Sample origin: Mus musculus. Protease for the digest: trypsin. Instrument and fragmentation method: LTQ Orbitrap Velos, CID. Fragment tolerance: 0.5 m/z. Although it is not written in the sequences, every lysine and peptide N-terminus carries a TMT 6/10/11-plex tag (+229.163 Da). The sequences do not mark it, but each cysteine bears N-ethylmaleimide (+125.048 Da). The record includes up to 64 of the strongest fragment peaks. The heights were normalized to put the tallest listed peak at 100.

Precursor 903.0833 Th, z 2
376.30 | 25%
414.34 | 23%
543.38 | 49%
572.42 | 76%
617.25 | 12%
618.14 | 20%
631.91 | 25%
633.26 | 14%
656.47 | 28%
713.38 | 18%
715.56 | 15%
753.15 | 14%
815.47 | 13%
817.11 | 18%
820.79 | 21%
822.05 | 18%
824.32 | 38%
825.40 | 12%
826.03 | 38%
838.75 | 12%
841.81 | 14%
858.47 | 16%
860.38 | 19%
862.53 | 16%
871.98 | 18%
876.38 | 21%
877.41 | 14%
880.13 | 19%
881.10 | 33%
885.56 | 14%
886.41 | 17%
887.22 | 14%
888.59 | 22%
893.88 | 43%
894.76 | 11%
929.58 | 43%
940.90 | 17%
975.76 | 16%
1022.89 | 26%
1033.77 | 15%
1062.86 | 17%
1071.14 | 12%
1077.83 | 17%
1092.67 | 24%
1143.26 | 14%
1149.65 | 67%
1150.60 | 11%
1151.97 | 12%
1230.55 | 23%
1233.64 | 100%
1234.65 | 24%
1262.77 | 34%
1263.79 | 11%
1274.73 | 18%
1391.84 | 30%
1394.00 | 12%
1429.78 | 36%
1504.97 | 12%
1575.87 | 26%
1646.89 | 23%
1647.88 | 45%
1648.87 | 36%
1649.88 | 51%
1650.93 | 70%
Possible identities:
1) AIELGYKPVK, 0.99
Chemical formula: C77[13C]12H148N15[15N]3O20; Calculated mass: 1804.1431 Da; Error: +5.0 ppm; Share of listed intensity explained: 47%; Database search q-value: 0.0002; Protein's organism: Mus musculus; Stretches of unproven order: P8-V9
Interpreted peaks:
376.30,y1 +K
572.42,y3 +PV
929.58,y4 +K
1092.67,y5 +Y
1149.65,y6 +G
1262.77,y7 +L
631.91,y7 2+
1391.84,y8 +E
1504.97,y9 +I
753.15,y9 2+
414.34,b2 +AI
543.38,b3 +E
656.47,b4 +L
713.38,b5 +G
876.38,b6 +Y
1233.64,b7 +K
1429.78,b9 +PV
715.56,b9 2+
858.47,b6-H2O
893.88,precursor-H2O 2+
877.41,b6 iso1
1150.60,y6 iso1
1234.65,b7 iso1
1263.79,y7 iso1